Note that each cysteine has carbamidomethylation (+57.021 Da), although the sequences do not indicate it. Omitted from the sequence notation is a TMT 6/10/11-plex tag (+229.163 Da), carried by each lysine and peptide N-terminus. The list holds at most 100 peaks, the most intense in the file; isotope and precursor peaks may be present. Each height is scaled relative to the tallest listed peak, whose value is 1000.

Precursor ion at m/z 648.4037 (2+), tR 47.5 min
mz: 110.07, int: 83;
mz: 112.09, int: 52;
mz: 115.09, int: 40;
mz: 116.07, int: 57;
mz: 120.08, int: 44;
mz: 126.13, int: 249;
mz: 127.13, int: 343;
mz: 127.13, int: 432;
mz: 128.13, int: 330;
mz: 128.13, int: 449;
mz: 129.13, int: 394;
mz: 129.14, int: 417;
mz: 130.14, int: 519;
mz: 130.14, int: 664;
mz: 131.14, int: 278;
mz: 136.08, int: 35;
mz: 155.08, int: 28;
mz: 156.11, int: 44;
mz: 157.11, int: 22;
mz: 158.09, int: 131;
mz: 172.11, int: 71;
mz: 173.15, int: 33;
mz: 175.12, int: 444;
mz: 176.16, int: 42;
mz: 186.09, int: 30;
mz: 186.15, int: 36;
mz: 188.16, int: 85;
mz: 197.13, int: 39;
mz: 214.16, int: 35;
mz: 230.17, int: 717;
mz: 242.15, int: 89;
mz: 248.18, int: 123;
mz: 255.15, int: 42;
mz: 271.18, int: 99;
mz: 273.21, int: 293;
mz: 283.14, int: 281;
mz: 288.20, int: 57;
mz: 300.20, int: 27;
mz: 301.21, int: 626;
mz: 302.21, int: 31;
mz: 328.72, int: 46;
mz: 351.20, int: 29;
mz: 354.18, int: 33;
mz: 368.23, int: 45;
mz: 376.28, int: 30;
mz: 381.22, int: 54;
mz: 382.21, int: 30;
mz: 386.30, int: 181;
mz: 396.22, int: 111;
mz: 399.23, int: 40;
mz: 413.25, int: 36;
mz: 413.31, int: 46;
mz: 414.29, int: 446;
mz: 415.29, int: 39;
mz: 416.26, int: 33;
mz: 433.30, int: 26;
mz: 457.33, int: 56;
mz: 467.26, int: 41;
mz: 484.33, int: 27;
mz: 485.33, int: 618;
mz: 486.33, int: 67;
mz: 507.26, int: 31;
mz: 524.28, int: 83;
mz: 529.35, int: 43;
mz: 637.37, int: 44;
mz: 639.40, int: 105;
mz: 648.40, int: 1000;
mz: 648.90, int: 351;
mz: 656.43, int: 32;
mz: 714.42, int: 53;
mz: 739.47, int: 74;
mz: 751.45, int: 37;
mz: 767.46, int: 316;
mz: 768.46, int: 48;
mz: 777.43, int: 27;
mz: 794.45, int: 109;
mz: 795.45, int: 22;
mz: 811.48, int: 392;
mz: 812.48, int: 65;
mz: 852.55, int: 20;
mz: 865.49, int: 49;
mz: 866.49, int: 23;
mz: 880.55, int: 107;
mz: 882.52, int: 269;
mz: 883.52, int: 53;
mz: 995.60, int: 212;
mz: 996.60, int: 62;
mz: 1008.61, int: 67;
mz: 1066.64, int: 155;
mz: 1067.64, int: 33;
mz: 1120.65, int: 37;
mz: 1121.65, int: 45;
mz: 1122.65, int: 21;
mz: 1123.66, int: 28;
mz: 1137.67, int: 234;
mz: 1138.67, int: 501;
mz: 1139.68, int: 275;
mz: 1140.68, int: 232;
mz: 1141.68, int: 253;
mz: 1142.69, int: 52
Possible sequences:
1) AIAPGQLQLR (prob. 99%)
Formula: C55[13C]4H103N16[15N]O15; Calculated monoisotopic mass: 1294.7924 Da; Precursor mass error: +0.3 ppm; Explained intensity: 79%; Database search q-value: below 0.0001; Observed mass: 1294.793 Da
Marked peaks:
* 648.40 = p 2+
* 230.17 = whole tag
* 130.14 = reporter
* 301.21 = b1
* 485.33 = b3
* 130.14 = reporter
* 128.13 = reporter
* 414.29 = b2
* 175.12 = y1
* 127.13 = reporter
* 129.14 = reporter
* 129.13 = reporter
* 811.48 = y7
* 648.90 = p 2+ isotope
* 127.13 = reporter
* 128.13 = reporter
* 767.46 = b6
* 273.21 = a1
* 283.14 = internal-PGQ
* 131.14 = reporter
* 882.52 = y8
* 126.13 = reporter
* 995.60 = y9
* 386.30 = a2
* 158.09 = y1-NH3
* 396.22 = internal-PGQL
* 794.45 = y7-NH3
* 880.55 = b7
* 639.40 = b5
* 271.18 = y2-NH3
* 242.15 = internal-QL
* 524.28 = internal-PGQLQ
* 739.47 = a6
* 486.33 = b3 isotope
* 1008.61 = b8
* 812.48 = y7 isotope
* 996.60 = y9 isotope
* 288.20 = y2
* 457.33 = a3
* 883.52 = y8 isotope
* 714.42 = y6
* 112.09 = R-NH3 immonium
* 865.49 = y8-NH3
* 768.46 = b6 isotope
* 637.37 = internal-PGQLQL
* 529.35 = y4
* 399.23 = y3-NH3
* 415.29 = b2 isotope
* 214.16 = internal-QL-CO
* 354.18 = internal-APGQ
* 416.26 = y3
* 302.21 = b1 isotope
* 186.09 = internal-GQ
* 155.08 = internal-PG
* 866.49 = y8-NH3 isotope
* 157.11 = y1-H2O
* 795.45 = y7-NH3 isotope
* 852.55 = a7

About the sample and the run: Organism of origin: Synechococcus elongatus PCC 7942 = FACHB-805. Experimental condition: strain: PCC 7942. Digested with trypsin. The spectra were recorded on Q Exactive HF.